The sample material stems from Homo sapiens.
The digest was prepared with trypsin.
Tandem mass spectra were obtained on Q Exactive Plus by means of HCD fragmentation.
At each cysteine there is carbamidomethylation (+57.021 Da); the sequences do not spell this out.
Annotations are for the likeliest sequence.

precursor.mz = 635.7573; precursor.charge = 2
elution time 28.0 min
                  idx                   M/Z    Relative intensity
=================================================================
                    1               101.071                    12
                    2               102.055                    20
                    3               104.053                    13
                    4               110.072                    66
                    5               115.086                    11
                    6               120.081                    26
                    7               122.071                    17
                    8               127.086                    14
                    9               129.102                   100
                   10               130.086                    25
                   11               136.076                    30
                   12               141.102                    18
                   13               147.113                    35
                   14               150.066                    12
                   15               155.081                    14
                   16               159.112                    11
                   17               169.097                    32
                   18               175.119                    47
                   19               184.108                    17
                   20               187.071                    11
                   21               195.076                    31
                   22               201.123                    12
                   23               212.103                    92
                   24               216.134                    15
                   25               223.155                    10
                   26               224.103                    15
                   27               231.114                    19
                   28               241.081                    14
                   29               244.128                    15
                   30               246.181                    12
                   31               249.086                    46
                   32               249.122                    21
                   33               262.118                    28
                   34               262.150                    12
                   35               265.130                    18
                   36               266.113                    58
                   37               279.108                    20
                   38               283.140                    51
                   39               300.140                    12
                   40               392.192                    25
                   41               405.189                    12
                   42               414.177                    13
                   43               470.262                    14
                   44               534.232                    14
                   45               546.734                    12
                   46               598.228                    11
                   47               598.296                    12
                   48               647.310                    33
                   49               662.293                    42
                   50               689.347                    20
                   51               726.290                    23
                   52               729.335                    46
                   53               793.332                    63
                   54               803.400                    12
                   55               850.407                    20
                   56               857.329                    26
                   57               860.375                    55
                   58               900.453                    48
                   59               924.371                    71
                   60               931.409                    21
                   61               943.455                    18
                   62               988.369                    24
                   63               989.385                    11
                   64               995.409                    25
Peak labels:
* 175.119 = y1 +R
* 598.228 = y4 +EM[Oxidation]M[Oxidation]
* 726.290 = y5 +Q
* 857.329 = y6 +M
* 988.369 = y7 +M
* 212.103 = b2 +NP
* 283.140 = b3 +A
* 414.177 = b4 +M
* 405.189 = y3-CH4SO
* 534.232 = y4-CH4SO
* 662.293 = y5-CH4SO
* 793.332 = y6-CH4SO
* 924.371 = y7-CH4SO
* 995.409 = y8-CH4SO
* 195.076 = b2-NH3
* 265.130 = b3-H2O
* 266.113 = b3-NH3
* 184.108 = a2
* 300.140 = internal-PAM
* 101.071 = imm Q
* 102.055 = imm E
* 104.053 = imm M
Candidate sequences:
- NPAMMQEM[Oxidation]M[Oxidation]R	very high, 98%
Mods: oxidation on M8 and oxidation on M9; Calculated monoisotopic mass: 1269.4974 Da; Matched intensity: 41%; Backbone bonds with an ion: 6 of 9; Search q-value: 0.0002